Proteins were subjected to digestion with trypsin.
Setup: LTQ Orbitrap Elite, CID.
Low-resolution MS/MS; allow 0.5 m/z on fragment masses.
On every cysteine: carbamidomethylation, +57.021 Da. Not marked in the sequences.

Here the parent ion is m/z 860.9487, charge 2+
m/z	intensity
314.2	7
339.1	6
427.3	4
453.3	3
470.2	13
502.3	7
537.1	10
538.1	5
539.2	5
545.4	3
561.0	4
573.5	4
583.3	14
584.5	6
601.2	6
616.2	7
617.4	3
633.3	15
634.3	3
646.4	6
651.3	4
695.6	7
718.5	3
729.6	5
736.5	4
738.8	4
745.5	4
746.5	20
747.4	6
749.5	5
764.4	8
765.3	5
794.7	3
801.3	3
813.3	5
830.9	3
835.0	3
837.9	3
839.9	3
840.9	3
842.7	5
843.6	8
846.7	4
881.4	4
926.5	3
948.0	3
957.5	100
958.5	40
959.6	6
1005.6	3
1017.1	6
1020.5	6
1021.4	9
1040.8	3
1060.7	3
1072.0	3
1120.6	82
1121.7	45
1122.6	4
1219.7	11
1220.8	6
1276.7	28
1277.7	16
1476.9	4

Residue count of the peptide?
Residue count: 16.

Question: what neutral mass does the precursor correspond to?
1719.883 Da, calculated as (m/z − 1.00728) × 2.

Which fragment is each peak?
545.4 (y5); 646.4 (y6 +T); 745.5 (y7 +V); 957.5 (y9 +PD); 1120.6 (y10 +Y); 561.0 (y10(2+)); 1219.7 (y11 +V); 1276.7 (y12 +G); 695.6 (y13(2+) +I); 1476.9 (y14 +S); 502.3 (b5); 764.4 (b7 +VY); 470.2 (y9-H2O(2+)); 314.2 (b3-H2O); 427.3 (b4-H2O); 583.3 (b6-H2O); 746.5 (b7-H2O); 573.5 (a6); 736.5 (a7); 843.6 (b8-H2O or y8-NH3); 584.5 (b6-H2O M+1); 765.3 (b7 M+1); 958.5 (y9 M+1); 1121.7 (y10 M+1); 1220.8 (y11 M+1); 1277.7 (y12 M+1)

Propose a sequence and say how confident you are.
MLSIGVYPDVTLADAR [99%]

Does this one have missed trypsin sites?
There are none.